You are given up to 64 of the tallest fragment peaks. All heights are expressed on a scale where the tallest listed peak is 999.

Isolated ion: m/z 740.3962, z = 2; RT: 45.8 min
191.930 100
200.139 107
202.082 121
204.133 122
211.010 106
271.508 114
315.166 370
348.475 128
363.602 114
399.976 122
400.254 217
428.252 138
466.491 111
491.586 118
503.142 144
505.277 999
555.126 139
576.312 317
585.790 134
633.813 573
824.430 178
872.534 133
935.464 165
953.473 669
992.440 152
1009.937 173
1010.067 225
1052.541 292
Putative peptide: LSNLVETFAPGFGK [very strong]
Precursor error: +0.6 ppm | Intensity explained: 57% | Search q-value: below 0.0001 | Source protein: Uncharacterized protein (CTHT_0011900, G0S106) | Residues: 796-809 | Taxon: Chaetomium thermophilum | Measured neutral mass: 1478.778 Da
Peak annotations: 204.133 y2, 505.277 y5, 576.312 y6, 824.430 y8, 953.473 y9, 1052.541 y10, 315.166 b3, 428.252 b4, 935.464 y9-H2O, 400.254 a4, 202.082 internal-SN

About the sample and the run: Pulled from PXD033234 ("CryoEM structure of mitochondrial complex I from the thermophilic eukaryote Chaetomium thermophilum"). The sample was obtained from Thermochaetoides thermophila. The enzyme used for digestion was trypsin. Precursors were fragmented using HCD; instrument: Orbitrap Fusion Lumos.